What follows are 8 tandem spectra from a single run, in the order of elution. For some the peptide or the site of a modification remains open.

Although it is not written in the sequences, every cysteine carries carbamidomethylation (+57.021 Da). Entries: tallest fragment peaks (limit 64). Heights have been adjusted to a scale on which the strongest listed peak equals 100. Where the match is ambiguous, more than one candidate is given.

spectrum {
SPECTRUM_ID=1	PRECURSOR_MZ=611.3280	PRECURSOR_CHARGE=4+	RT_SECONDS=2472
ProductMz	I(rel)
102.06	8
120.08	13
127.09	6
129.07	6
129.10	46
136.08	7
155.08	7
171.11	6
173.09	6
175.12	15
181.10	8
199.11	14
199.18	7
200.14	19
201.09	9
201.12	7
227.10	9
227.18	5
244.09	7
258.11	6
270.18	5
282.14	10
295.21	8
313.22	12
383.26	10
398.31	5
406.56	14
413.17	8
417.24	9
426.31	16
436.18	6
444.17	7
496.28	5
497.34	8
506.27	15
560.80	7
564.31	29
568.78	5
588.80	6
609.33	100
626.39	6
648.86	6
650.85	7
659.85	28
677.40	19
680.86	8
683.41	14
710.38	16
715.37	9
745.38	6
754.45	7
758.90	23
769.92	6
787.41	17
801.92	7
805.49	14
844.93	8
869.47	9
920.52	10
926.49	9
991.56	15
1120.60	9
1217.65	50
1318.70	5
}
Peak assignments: 175.12 y1 +R; 417.24 y3 +LE; 564.31 y4 +F; 677.40 y5 +I; 805.49 y6 +K; 920.52 y7 +D; 991.56 y8 +A; 496.28 y8^2+; 1120.60 y9 +E; 560.80 y9^2+; 1217.65 y10 +P; 609.33 y10^2+; 406.56 y10^3+; 1318.70 y11 +T; 659.85 y11^2+; 710.38 y12^2+ +T; 758.90 y13^2+ +P; 506.27 y13^3+; 787.41 y14^2+ +G; 844.93 y15^2+ +N(deam); 200.14 b2 +AK; 313.22 b3 +I; 426.31 b4 +I; 497.34 b5 +A; 626.39 b6 +E; 683.41 b7 +G; 754.45 b8 +A; 869.47 b9 +N(deam); 926.49 b10 +G; 650.85 y11-H2O^2+; 295.21 b3-H2O; 398.31 a4; 127.09 GP-CO internal; 129.07 GA internal; 155.08 GP internal; 171.11 PT-CO internal; 173.09 AE-CO internal; 181.10 PT-H2O internal; 199.11 PT internal; 199.18 II-CO internal; 201.09 AE internal; 227.10 PE internal; 227.18 II internal; 244.09 GAN(deam) internal; 258.11 AEG internal; 413.17 PEAD internal; 102.06 E immonium; 120.08 F immonium
Match: AKIIAEGAN(deam)GPTTPEADKIFLER, confident, 99%

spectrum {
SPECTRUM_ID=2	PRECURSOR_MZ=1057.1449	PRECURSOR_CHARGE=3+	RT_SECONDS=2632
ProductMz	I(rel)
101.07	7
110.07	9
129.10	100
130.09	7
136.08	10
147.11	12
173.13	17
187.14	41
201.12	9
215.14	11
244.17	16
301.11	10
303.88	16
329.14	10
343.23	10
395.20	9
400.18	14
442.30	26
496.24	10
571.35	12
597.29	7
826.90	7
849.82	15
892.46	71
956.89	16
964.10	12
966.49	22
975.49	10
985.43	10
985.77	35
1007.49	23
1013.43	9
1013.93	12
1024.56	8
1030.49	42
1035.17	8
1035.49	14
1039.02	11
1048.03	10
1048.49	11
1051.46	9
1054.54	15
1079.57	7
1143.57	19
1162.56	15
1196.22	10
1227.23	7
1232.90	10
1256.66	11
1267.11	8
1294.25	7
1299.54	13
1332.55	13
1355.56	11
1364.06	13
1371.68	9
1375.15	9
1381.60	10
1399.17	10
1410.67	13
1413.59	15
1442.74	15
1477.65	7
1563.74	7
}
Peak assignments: 147.11 y1 +K; 395.20 y3 +M(ox)T; 496.24 y4 +T; 597.29 y5 +T; 1030.49 y9; 1143.57 y10 +I; 1256.66 y11 +L; 1371.68 y12 +D; 826.90 y15^2+ +GSH; 1299.54 y22^2+; 1364.06 y23^2+ +E; 1413.59 y24^2+ +V; 1477.65 y25^2+ +K; 985.43 y25^3+; 215.14 b2 +TI; 343.23 b3 +K; 442.30 b4 +V; 571.35 b5 +E; 956.89 b16^2+; 1013.43 b17^2+ +L; 129.10 y1-H2O; 130.09 y1-NH3; 966.49 y9-CH4SO; 1079.57 y10-CH4SO; 1381.60 y24-CH4SO^2+; 187.14 a2; 101.07 Q immonium; 110.07 H immonium; 136.08 Y immonium; 985.77 y25^3+ M+1; 1013.93 b17^2+ M+1
Match: TIKVECYDYDNDGSHDLIGTFQTTM(ox)TK as its M+1 isotope, confident, 99%

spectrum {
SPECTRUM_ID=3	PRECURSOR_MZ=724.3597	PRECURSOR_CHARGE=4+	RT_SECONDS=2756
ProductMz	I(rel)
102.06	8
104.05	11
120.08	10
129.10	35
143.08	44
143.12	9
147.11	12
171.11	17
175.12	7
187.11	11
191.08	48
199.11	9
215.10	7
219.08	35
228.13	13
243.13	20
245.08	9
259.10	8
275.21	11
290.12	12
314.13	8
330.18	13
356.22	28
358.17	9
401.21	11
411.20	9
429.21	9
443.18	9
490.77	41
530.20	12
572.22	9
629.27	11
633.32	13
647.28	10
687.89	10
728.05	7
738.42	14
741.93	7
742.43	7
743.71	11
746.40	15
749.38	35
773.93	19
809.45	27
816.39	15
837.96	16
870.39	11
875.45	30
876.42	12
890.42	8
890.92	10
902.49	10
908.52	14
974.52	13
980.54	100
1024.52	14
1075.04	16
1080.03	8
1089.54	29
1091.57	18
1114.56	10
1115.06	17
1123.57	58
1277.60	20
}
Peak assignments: 147.11 y1 +K; 275.21 y2 +K; 687.89 y12^2+; 738.42 y13^2+ +T; 773.93 y14^2+ +A; 837.96 y15^2+ +Q; 902.49 y16^2+ +E; 1024.52 y18^2+ +DE; 1075.04 y19^2+ +T; 1123.57 y20^2+ +P; 749.38 y20^3+; 219.08 b2 +SM; 290.12 b3 +A; 647.28 b8; 129.10 y1-H2O; 741.93 y14-CH4SO^2+; 1091.57 y20-CH4SO^2+; 1114.56 y20-H2O^2+; 1115.06 y20-NH3^2+; 530.20 b7-H2O; 629.27 b8-H2O; 191.08 a2; 259.10 SGGG internal; 314.13 PTD internal; 358.17 QATG internal; 443.18 PTDE internal; 572.22 PTDEE internal; 102.06 E immonium; 104.05 M immonium; 742.43 y14-CH4SO^2+ M+1
Match: SMASGGGVPTDEEQATGLEREIM(ox)LAAKK as its M+2 isotope, fairly confident, 90%

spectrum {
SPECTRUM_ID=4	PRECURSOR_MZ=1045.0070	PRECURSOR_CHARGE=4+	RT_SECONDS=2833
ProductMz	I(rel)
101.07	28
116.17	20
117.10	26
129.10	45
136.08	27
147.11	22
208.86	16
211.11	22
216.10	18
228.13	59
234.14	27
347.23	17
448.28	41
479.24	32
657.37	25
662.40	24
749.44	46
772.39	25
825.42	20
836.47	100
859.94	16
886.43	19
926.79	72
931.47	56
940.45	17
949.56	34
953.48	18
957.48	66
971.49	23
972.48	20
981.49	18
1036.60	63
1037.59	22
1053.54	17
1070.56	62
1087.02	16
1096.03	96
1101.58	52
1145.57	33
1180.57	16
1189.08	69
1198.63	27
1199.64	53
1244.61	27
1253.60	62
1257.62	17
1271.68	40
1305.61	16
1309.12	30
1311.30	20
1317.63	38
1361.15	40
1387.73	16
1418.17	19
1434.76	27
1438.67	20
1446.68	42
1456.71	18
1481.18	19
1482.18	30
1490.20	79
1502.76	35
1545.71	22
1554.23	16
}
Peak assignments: 147.11 y1 +K; 234.14 y2 +S; 347.23 y3 +L; 448.28 y4 +T; 662.40 y6 +TL; 749.44 y7 +S; 836.47 y8 +S; 949.56 y9 +L; 1199.64 y11 +YS; 1387.73 y13 +ST; 1502.76 y14 +D; 1096.03 y20^2+; 1145.57 y21^2+ +V; 1189.08 y22^2+ +S; 1253.60 y23^2+ +E; 1317.63 y24^2+ +Q; 1361.15 y25^2+ +S; 1418.17 y26^2+ +N; 1446.68 y27^2+ +G; 1490.20 y28^2+ +S; 1554.23 y29^2+ +Q; 228.13 b2 +VQ; 657.37 b5 +W(ox)KV; 886.43 b7 +DN; 957.48 b8 +A; 479.24 b8^2+; 1070.56 b9 +L; 1198.63 b10 +Q; 1456.71 b13 +SGN; 129.10 y1-H2O; 972.48 y18-NH3^2+; 1087.02 y20-H2O^2+; 1180.57 y22-NH3^2+; 1309.12 y24-NH3^2+; 1545.71 y29-NH3^2+; 211.11 b2-NH3; 940.45 b8-NH3; 1053.54 b9-NH3; 216.10 QS internal; 101.07 Q immonium; 136.08 Y immonium
Match: VQW(ox)KVDNALQSGNSQESVTEQDSKDSTYSLSSTLTLSK, leaning, 70%

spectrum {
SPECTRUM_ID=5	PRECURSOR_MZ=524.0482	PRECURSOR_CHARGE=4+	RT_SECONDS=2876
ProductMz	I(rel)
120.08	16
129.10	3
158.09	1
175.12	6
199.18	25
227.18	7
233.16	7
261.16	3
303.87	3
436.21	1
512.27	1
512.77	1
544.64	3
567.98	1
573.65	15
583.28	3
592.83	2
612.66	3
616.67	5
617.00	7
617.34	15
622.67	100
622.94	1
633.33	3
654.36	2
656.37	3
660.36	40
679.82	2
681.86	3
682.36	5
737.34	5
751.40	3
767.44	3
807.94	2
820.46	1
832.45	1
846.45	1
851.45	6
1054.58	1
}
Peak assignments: 175.12 y1 +R; 436.21 y4 +SSS; 583.28 y5 +F; 682.36 y6 +V; 512.27 y9^2+ +ANR; 617.34 y11^2+ +PI; 681.86 y12^2+ +E; 544.64 y14^3+ +IR; 573.65 y15^3+ +S; 622.67 y16^3+ +F; 660.36 y17^3+ +L; 227.18 b2 +IL; 158.09 y1-NH3; 751.40 y13-NH3^2+; 807.94 y14-NH3^2+; 851.45 y15-NH3^2+; 199.18 a2; 233.16 LF-CO internal; 261.16 LF internal; 120.08 F immonium; 512.77 y9^2+ M+1
Match: ILFSIREPIANRVFSSSR as its M+1 isotope, confident, 99%

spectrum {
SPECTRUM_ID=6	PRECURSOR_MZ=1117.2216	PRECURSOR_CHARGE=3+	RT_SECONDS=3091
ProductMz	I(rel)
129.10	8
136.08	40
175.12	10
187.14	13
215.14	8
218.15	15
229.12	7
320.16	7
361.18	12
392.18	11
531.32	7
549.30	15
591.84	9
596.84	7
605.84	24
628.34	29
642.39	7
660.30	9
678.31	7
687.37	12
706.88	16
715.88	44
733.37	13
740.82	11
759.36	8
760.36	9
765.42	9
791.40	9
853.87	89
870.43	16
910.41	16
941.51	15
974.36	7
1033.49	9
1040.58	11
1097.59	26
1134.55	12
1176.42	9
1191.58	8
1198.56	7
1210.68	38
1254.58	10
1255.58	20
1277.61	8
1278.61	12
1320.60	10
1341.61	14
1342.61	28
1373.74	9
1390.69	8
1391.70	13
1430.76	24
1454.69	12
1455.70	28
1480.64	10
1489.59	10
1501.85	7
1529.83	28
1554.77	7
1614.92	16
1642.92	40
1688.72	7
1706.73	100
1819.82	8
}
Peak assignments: 218.15 y2 +AK; 531.32 y5 +LAE; 733.37 y7 +SD; 870.43 y8 +H; 1033.49 y9 +Y; 1134.55 y10 +T; 1320.60 y12 +GE; 1480.64 y13 +C; 740.82 y13^2+; 1706.73 y15 +PE; 853.87 y15^2+; 1819.82 y16 +I; 910.41 y16^2+; 215.14 b2 +TL; 642.39 b6; 941.51 b9 +SPD; 1097.59 b11 +VG; 549.30 b11^2+; 1210.68 b12 +L; 605.84 b12^2+; 1373.74 b13 +Y; 687.37 b13^2+; 1430.76 b14 +G; 715.88 b14^2+; 1529.83 b15 +V; 765.42 b15^2+; 1642.92 b16 +I; 129.10 y1-H2O; 1688.72 y15-H2O; 596.84 b12-H2O^2+; 706.88 b14-H2O^2+; 187.14 a2; 1614.92 a16; 229.12 DL internal; 320.16 YGV internal; 136.08 Y immonium
Match: TLSALRSPDVGLYGVIPECGETYHSDLAEAK as its M+1 isotope, confident, 99%

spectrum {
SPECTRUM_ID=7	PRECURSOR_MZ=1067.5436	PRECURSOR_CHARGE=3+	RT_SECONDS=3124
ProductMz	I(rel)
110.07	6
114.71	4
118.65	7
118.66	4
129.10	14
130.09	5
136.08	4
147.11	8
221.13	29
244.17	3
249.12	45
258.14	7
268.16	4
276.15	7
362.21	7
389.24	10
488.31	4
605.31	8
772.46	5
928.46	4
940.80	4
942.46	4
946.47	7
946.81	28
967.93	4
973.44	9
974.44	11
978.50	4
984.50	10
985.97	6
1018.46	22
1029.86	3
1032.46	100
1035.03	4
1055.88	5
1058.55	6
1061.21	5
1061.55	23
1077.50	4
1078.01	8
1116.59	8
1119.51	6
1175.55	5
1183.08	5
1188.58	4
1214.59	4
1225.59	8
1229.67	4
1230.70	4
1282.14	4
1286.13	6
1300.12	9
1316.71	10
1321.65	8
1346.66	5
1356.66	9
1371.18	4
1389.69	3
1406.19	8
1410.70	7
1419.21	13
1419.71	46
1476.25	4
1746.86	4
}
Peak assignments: 147.11 y1 +K; 276.15 y2 +E; 389.24 y3 +L; 488.31 y4 +V; 772.46 y7 +GNL; 1116.59 y10 +SQE; 1229.67 y11 +L; 1316.71 y12 +S; 1286.13 y22^2+; 1321.65 y23^2+ +A; 1371.18 y24^2+ +V; 1419.71 y25^2+ +P; 946.81 y25^3+; 1476.25 y26^2+ +L; 984.50 y26^3+; 249.12 b2 +TF; 362.21 b3 +L; 1389.69 b12; 1746.86 b15 +IEN(deam); 942.46 b16^2+ +H; 985.97 b17^2+ +S; 1214.59 b21^2+; 1300.12 b23^2+ +GN; 1356.66 b24^2+ +L; 1406.19 b25^2+ +V; 129.10 y1-H2O; 130.09 y1-NH3; 258.14 y2-H2O; 1410.70 y25-H2O^2+; 1077.50 b19-NH3^2+; 221.13 a2; 1061.21 p-H2O^3+; 268.16 PVA internal; 110.07 H immonium; 1061.55 p-H2O^3+ M+1; 1078.01 b19-NH3^2+ M+1
Match: TFLPVALSCRDEIEN(deam)HSLSQEGNLVLEK as its M+1 isotope, fairly confident, 90%

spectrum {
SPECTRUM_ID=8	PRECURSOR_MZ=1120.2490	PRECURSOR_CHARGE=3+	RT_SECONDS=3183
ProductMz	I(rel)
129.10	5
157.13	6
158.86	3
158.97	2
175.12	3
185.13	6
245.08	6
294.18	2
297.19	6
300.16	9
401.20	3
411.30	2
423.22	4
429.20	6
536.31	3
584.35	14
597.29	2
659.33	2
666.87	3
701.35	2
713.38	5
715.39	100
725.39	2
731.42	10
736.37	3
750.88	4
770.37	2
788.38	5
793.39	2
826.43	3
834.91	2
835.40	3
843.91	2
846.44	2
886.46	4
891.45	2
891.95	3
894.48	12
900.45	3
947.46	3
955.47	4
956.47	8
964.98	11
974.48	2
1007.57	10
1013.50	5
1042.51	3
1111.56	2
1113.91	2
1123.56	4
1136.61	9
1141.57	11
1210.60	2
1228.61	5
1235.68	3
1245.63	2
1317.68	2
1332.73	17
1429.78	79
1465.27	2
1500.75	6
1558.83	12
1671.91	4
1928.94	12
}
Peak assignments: 175.12 y1 +R; 584.35 y5; 731.42 y6 +F; 894.48 y7 +Y; 1007.57 y8 +L; 1136.61 y9 +E; 1235.68 y10 +V; 1332.73 y11 +P; 666.87 y11^2+; 1429.78 y12 +P; 715.39 y12^2+; 1558.83 y13 +E; 1671.91 y14 +L; 1465.27 y26^2+; 185.13 b2 +AL; 300.16 b3 +D; 429.20 b4 +E; 597.29 b6 +PA; 725.39 b7 +K; 826.43 b8 +T; 955.47 b9 +E; 1042.51 b10 +S; 1141.57 b11 +V; 1228.61 b12 +S; 736.37 b14^2+ +KD; 793.39 b15^2+ +N; 843.91 b16^2+ +T; 900.45 b17^2+ +L; 1928.94 b18 +E; 964.98 b18^2+; 1013.50 b19^2+ +P; 1111.56 b21^2+ +PV; 1123.56 b11-H2O; 1210.60 b12-H2O; 834.91 b16-H2O^2+; 835.40 b16-NH3^2+; 891.45 b17-H2O^2+; 891.95 b17-NH3^2+; 956.47 b18-NH3^2+; 157.13 a2; 401.20 a4; 1113.91 p-H2O^3+; 245.08 DE internal; 294.18 PPV internal; 297.19 PAK internal; 423.22 EPPV internal; 536.31 PPVEL internal
Match: ALDEPAKTESVSKDNTLEPPVELYFPAQLR as its M+1 isotope, confident, 99%

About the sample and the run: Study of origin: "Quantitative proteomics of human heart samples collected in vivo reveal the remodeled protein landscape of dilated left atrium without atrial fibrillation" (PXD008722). The sample analysed here came from Homo sapiens. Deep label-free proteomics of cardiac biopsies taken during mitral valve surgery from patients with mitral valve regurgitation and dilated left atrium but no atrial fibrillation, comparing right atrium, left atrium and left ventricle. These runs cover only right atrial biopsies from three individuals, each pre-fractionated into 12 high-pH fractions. Sample conditions: material: right atrium biopsy; clinical group: mitral valve regurgitation; fraction: 8. Proteolytic enzyme: trypsin. For these measurements the instrument was Q Exactive and fragmentation was done by HCD.